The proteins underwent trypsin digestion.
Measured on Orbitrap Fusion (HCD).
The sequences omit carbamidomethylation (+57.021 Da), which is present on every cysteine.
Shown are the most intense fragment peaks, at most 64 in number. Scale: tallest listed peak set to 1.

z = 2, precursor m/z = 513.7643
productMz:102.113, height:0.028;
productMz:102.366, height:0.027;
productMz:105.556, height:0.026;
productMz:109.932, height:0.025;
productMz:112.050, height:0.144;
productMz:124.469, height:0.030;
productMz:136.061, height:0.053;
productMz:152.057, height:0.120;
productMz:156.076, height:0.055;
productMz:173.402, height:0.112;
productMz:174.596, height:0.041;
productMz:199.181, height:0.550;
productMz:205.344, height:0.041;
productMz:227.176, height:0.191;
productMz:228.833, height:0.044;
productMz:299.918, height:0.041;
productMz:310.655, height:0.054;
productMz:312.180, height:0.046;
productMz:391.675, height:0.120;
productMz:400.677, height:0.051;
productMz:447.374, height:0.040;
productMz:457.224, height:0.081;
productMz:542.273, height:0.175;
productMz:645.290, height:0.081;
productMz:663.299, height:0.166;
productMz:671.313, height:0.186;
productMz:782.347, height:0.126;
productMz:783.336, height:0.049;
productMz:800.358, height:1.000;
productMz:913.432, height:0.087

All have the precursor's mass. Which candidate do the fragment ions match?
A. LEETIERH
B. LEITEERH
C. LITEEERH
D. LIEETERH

Answer: D, LIEETERH.

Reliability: 0.99
Ion assignments: 156.076 (y1+), 312.180 (y2+), 542.273 (y4+), 671.313 (y5+), 800.358 (y6+), 400.677 (y6++), 913.432 (y7+), 457.224 (y7++), 227.176 (b2+), 782.347 (y6-H2O+), 783.336 (y6-NH3+), 391.675 (y6-H2O++), 199.181 (a2+)